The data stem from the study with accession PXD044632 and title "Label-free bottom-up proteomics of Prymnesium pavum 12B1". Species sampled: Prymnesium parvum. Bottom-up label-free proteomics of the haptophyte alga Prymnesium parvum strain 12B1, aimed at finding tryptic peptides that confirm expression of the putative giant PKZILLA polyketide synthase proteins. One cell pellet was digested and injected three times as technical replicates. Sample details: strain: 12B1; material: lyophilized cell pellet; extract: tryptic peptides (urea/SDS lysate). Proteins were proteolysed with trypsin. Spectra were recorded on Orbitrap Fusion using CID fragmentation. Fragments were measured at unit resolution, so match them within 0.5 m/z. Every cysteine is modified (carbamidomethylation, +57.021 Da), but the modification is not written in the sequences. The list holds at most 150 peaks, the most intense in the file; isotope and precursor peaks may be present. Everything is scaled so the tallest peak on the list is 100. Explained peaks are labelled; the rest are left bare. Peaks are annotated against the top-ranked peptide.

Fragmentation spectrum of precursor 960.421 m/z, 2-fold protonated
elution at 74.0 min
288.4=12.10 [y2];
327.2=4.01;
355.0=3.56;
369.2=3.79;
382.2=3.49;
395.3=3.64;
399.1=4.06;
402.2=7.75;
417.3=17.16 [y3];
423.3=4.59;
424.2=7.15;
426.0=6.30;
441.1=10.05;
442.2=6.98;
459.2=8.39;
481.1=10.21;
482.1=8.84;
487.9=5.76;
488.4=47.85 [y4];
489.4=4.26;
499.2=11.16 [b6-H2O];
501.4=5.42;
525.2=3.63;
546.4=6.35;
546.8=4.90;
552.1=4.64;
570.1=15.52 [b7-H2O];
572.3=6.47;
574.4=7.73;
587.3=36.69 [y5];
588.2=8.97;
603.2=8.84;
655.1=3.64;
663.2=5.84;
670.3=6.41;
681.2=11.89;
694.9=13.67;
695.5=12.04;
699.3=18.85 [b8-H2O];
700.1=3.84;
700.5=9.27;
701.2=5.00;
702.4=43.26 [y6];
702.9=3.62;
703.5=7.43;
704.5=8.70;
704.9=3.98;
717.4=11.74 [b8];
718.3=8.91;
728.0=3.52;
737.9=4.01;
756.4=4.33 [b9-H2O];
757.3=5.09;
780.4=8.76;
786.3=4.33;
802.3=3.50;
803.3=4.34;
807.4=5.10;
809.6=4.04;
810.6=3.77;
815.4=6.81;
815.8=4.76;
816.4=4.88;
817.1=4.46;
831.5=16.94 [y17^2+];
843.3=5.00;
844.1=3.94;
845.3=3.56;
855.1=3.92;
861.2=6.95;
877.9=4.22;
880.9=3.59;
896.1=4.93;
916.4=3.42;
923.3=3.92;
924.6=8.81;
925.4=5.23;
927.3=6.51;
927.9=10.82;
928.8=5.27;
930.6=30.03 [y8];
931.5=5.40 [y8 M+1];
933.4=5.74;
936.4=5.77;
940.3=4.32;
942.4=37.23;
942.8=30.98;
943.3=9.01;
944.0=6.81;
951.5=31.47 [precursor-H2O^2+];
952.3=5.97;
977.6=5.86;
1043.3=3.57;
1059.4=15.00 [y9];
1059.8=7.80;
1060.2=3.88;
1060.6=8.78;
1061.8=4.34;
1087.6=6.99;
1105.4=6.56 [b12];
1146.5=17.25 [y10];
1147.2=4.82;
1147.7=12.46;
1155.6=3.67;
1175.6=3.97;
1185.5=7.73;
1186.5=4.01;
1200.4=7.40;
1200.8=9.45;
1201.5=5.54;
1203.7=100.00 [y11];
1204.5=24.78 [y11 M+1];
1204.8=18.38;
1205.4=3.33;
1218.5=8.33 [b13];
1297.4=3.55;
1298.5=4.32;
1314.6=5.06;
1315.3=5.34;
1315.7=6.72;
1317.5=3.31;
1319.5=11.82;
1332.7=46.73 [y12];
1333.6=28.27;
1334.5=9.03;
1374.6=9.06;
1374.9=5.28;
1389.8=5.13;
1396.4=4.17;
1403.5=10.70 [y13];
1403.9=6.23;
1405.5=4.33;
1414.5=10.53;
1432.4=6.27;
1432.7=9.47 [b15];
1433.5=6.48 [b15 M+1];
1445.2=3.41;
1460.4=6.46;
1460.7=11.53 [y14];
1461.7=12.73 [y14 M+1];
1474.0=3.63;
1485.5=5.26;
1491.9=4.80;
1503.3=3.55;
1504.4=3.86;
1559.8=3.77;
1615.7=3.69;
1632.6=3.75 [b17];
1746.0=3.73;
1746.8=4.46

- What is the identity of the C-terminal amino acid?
  The residue is arginine (R).

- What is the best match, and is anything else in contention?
  EEGGSGAEGSEDLDVAELR, probability 99%

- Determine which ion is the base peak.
  The peak at m/z 1203.7 is assigned to y11, which represents the last 11 residues (GSEDLDVAELR), charge 1+.

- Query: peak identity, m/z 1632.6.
  Ion b17 is the peak at m/z 1632.6: the first 17 residues (EEGGSGAEGSEDLDVAE), charge 1+.